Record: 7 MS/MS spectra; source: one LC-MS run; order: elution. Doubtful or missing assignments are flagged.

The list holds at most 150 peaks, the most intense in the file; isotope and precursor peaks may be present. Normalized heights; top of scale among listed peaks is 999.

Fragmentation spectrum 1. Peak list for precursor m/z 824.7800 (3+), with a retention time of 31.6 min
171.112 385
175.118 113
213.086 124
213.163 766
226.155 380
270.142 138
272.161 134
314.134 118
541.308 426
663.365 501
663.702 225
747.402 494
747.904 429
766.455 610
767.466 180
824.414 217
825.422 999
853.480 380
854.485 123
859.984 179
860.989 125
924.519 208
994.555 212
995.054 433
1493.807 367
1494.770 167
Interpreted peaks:
ion	m/z
y1 +R	175.118
y5	541.308
y7 +PK	766.455
y8 +S	853.480
y9 +A	924.519
y13²⁺	663.365
y15 +PA	1493.807
y15²⁺	747.402
y17²⁺ +PK	859.984
y20²⁺ +PAT	994.555
b2 +VA	171.112
b3 +T	272.161
int(PD)	213.086
int(PK)	226.155
int(ATP)	270.142
int(TPD)	314.134
y15²⁺ M+1	747.904
y8 M+1	854.485
y20²⁺ M+1	995.054
Suggested sequence: VATPDPATPKPASTNVASPKPATPR as its M+1 isotope
Match probability: 90%
Lower-ranked matches: -
Molecular formula: C108H179N31O35; Protein: FHA domain-containing protein (DPMN_065973, A0A9D3YWY0)

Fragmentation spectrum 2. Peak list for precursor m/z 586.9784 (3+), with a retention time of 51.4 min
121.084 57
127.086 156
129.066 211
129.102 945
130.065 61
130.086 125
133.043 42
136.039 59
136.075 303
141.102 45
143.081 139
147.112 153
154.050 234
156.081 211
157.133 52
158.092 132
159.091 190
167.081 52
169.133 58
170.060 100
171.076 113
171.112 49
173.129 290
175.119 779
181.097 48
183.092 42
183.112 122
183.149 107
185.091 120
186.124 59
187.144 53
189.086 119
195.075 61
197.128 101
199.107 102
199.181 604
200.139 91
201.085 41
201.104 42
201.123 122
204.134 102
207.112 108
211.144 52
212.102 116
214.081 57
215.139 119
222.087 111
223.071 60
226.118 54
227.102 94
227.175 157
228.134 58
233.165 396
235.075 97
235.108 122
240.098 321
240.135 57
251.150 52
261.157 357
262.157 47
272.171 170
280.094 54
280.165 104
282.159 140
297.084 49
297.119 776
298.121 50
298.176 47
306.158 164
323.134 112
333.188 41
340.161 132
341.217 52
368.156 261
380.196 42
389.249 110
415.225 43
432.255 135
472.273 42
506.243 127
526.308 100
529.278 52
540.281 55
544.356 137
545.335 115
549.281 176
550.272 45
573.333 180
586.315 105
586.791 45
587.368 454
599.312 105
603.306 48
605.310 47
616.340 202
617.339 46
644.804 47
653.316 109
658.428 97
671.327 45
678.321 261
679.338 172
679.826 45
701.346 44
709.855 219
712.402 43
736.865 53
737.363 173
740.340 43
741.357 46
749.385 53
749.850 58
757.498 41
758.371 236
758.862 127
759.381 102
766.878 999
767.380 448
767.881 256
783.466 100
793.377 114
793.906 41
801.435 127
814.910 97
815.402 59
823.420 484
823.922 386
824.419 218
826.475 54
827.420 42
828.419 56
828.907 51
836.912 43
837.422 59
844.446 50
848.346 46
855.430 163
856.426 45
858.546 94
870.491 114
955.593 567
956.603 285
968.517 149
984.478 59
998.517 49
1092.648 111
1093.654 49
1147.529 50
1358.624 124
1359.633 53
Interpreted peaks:
ion	m/z
y1 +R	175.119
y4 +MKD	549.281
y5 +E	678.321
y10²⁺	653.316
y11²⁺ +L	709.855
y12²⁺ +N	766.878
y13²⁺ +L	823.420
b2 +IL	227.175
b3 +N	341.217
y1-NH3	158.092
y10-NH3²⁺	644.804
y11-NH3²⁺	701.346
y12-NH3²⁺	758.371
y13-NH3²⁺	814.910
a2	199.181
y12²⁺ M+1	767.380
y12²⁺ M+2	767.881
y13²⁺ M+1	823.922
y13²⁺ M+2	824.419
Suggested sequence: ILNLNRELDEMKDR
Match probability: 90%
Lower-ranked matches: -
Molecular formula: C73H127N23O25S

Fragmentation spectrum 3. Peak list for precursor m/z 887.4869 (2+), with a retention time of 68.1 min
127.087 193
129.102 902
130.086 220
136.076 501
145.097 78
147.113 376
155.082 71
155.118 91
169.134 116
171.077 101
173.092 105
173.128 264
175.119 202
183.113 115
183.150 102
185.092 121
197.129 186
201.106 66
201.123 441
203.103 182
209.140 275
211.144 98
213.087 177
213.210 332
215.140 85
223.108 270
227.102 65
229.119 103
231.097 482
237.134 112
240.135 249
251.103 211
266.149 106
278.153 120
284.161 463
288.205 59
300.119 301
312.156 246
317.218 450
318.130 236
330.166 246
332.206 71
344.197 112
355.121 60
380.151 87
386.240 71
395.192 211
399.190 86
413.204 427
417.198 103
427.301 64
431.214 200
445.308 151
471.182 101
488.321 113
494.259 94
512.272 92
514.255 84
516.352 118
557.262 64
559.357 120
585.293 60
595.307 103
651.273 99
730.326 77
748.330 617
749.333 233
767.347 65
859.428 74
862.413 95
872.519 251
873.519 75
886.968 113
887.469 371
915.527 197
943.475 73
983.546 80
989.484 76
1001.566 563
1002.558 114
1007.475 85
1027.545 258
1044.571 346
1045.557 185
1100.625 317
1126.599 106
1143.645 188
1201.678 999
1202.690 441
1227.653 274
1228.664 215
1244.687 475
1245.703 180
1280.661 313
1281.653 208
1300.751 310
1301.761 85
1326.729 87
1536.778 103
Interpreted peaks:
ion	m/z
y1 +K	147.113
y3 +GL	317.218
y4 +K(carb)	488.321
y5 +A	559.357
y8 +DQL	915.527
y9 +E	1044.571
y10 +V	1143.645
y11 +T	1244.687
b2 +LS	201.123
b4 +TE	431.214
y1-H2O	129.102
y1-NH3	130.086
y9-NH3	1027.545
y11-NH3	1227.653
y12-NH3	1326.729
b2-H2O	183.113
b3-H2O	284.161
b4-H2O	413.204
b5-H2O	512.272
a2	173.128
int(STE-H2O)	300.119
int(TEV-H2O)	312.156
int(STE)	318.130
int(TEV)	330.166
int(STEV)	417.198
y11-NH3 M+1	1228.664
Suggested sequence: LSTEVTVEDQLAK(carb)GLK
Match probability: 80%
Lower-ranked matches: -

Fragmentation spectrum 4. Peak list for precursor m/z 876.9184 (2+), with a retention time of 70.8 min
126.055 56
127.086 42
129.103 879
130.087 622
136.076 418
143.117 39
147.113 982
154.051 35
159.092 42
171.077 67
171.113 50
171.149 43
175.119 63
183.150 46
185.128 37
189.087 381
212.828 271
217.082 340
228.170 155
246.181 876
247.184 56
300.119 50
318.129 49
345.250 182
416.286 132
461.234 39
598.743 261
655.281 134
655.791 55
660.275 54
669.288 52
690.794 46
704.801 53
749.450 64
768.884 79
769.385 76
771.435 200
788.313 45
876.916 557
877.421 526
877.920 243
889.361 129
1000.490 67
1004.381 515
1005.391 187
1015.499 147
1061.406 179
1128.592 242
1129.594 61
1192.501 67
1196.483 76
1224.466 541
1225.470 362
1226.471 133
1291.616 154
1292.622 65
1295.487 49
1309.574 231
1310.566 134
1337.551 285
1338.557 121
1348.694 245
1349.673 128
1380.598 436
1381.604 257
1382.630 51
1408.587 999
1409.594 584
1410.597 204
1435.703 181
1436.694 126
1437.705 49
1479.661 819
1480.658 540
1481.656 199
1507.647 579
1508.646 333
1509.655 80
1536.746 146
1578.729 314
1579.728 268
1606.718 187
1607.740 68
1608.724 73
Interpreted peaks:
ion	m/z
y1 +K	147.113
y2 +V	246.181
y3 +V	345.250
y4 +A	416.286
y7 +GYL	749.450
y9 +E(na)D	1015.499
y10 +L	1128.592
y12 +GY	1348.694
y13 +S	1435.703
y14 +T	1536.746
y14²⁺	768.884
b2 +SE	217.082
b3 +T	318.129
b8	889.361
b9 +D	1004.381
b10 +G	1061.406
b11 +Y	1224.466
b12 +L	1337.551
b13 +A	1408.587
b14 +V	1507.647
b15 +V	1606.718
y1-H2O	129.103
y1-NH3	130.087
y2-H2O	228.170
b3-H2O	300.119
a2	189.087
a13	1380.598
a14	1479.661
a15	1578.729
precursor²⁺	876.916
int(AV-CO)	143.117
int(AV)	171.113
int(LA)	185.128
immonium Y	136.076
y2 M+1	247.184
y14²⁺ M+1	769.385
precursor²⁺ M+1	877.421
precursor²⁺ M+2	877.920
b9 M+1	1005.391
y10 M+1	1129.594
b11 M+1	1225.470
b11 M+2	1226.471
b12 M+1	1338.557
a13 M+1	1381.604
b13 M+1	1409.594
b13 M+2	1410.597
y13 M+1	1436.694
y13 M+2	1437.705
a14 M+1	1480.658
a14 M+2	1481.656
b14 M+1	1508.646
b14 M+2	1509.655
a15 M+1	1579.728
Suggested sequence: SETSGYLEDGYLAVVK and a sodium ion in place of a proton (+21.982 Da), position not fixed by the fragments
Match probability: 90%
Lower-ranked matches: -
Protein: Annexin (DPMN_098065, A0A9D4R6A9)

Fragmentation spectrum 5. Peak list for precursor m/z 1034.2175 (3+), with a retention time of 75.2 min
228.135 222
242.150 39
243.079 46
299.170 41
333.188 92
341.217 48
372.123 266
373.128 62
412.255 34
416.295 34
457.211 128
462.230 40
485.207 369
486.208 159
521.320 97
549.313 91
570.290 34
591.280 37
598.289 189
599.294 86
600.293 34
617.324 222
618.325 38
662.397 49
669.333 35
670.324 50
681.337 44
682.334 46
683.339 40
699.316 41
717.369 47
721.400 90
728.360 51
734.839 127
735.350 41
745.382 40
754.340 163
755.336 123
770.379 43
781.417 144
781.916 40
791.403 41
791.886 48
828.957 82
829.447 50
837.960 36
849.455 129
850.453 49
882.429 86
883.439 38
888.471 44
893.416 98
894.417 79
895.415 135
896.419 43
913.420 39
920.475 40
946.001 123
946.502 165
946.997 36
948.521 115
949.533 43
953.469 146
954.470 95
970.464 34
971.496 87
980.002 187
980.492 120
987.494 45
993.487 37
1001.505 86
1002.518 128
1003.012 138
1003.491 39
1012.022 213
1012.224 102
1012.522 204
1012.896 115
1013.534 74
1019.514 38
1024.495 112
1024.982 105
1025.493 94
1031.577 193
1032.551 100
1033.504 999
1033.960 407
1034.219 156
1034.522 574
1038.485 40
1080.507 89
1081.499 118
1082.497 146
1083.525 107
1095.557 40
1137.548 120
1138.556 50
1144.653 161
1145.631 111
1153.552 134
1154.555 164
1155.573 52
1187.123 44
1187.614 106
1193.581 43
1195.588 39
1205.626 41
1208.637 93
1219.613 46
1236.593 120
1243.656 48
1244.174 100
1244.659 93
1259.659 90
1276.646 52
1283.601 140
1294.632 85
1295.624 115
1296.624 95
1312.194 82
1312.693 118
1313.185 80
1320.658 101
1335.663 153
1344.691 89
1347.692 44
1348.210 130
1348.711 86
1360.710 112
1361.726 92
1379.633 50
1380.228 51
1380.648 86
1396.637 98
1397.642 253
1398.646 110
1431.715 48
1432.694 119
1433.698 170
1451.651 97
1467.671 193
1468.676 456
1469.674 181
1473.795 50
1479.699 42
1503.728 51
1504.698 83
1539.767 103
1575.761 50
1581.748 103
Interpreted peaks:
ion	m/z
y6	721.400
y7 +Q	849.455
y8 +V	948.521
y9 +M(ox)	1095.557
y10 +I	1208.637
b3 +AGV	228.135
b4 +L	341.217
b5 +A	412.255
b6 +H	549.313
b7 +L	662.397
b9 +EE	920.475
b11 +ER	1205.626
b12 +D	1320.658
b13²⁺ +L	717.369
b14²⁺ +K	781.417
b15²⁺ +L	837.960
b16²⁺ +T	888.471
b17²⁺ +D	946.001
y12-CH4SO	1360.710
y13-CH4SO	1473.795
y22-NH3²⁺	1335.663
b11-H2O	1187.614
b15-H2O²⁺	828.957
b15-NH3²⁺	829.447
a6	521.320
b14²⁺ M+1	781.916
y7 M+1	850.453
b17²⁺ M+1	946.502
b17²⁺ M+2	946.997
y8 M+1	949.533
Suggested sequence: AGVLAHLEEERDLKLTDIM(ox)VQFQALSR as its M+2 isotope
Match probability: 99%
Lower-ranked matches: -
Molecular formula: C135H224N38O43S; Protein: Myosin motor domain-containing protein (DPMN_026642, A0A9D4RDQ0)

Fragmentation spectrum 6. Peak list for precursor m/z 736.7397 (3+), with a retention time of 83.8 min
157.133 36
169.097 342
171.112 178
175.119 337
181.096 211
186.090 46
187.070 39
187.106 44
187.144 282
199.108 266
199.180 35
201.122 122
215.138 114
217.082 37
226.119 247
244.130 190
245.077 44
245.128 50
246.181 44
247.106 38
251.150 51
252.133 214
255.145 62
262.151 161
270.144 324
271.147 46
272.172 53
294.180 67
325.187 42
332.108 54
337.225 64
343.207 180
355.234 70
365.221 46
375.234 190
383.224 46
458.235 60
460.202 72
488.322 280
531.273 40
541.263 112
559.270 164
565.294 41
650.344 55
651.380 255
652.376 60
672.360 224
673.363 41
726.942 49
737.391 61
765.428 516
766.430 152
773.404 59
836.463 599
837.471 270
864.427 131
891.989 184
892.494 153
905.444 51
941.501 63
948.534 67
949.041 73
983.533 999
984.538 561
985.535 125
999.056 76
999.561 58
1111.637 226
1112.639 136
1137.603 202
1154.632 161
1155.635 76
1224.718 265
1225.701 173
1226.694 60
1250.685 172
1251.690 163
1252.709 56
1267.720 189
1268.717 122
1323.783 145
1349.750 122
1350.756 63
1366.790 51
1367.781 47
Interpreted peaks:
ion	m/z
y1 +R	175.119
y2 +S	262.151
y3 +L	375.234
y4 +L	488.322
y5 +Y	651.380
y6 +N	765.428
y7 +A	836.463
y8 +F	983.533
y9 +K(carb)	1154.632
y10 +L	1267.720
y11 +V	1366.790
b2 +AP	169.097
b3 +T	270.144
b4 +I	383.224
b9	941.501
b11 +LK(carb)	1225.701
y2-NH3	245.128
y9-NH3	1137.603
y10-NH3	1250.685
y11-NH3	1349.750
b3-H2O	252.133
b4-H2O	365.221
a4	355.234
int(PT-CO)	171.112
int(PT-H2O)	181.096
int(TI-CO)	187.144
int(PT)	199.108
int(IS)	201.122
int(TI)	215.138
int(SE)	217.082
int(DK)	244.130
int(ED)	245.077
int(SED)	332.108
int(SEDK)	460.202
b3 M+1	271.147
y6 M+1	766.430
y7 M+1	837.471
y8 M+1	984.538
y8 M+2	985.535
y9 M+1	1155.635
b11 M+1	1226.694
y10-NH3 M+1	1251.690
y10 M+1	1268.717
y11-NH3 M+1	1350.756
Suggested sequence: APTISEDKVLK(carb)FANYLLSR
Match probability: 90%
Lower-ranked matches: -
Molecular formula: C100H162N26O30; Protein: Dolichyl-diphosphooligosaccharide--protein glycosyltransferase subunit 2 (DPMN_069810, A0A9D3YZQ2)

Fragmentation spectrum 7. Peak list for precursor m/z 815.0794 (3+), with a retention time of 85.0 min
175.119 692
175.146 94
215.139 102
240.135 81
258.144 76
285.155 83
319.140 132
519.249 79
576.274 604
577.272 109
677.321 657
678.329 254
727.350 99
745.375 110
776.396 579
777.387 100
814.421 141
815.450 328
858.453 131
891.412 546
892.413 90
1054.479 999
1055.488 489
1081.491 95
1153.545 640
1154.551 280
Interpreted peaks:
ion	m/z
y1 +R	175.119
y5	519.249
y6 +G	576.274
y7 +T	677.321
y8 +V	776.396
y9 +D	891.412
y10 +Y	1054.479
y11 +V	1153.545
b3 +VAS	258.144
b8	745.375
b9 +I	858.453
b3-H2O	240.135
b8-H2O	727.350
int(GNI)	285.155
int(FGN)	319.140
y6 M+1	577.272
y7 M+1	678.329
y9 M+1	892.413
y10 M+1	1055.488
y11 M+1	1154.551
Suggested sequence: VASTESGIIFGNIVYDVTGAASDR as its M+1 isotope
Match probability: 90%
Lower-ranked matches: -
Molecular formula: C106H168N28O38; Protein: Coatomer subunit beta (DPMN_050297, A0A9D4HM55)

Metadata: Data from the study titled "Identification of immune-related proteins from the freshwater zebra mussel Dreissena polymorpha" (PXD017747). The sample was prepared from Dreissena polymorpha. Proteins were cut into peptides with trypsin. Mass spectrometer used: Q Exactive HF.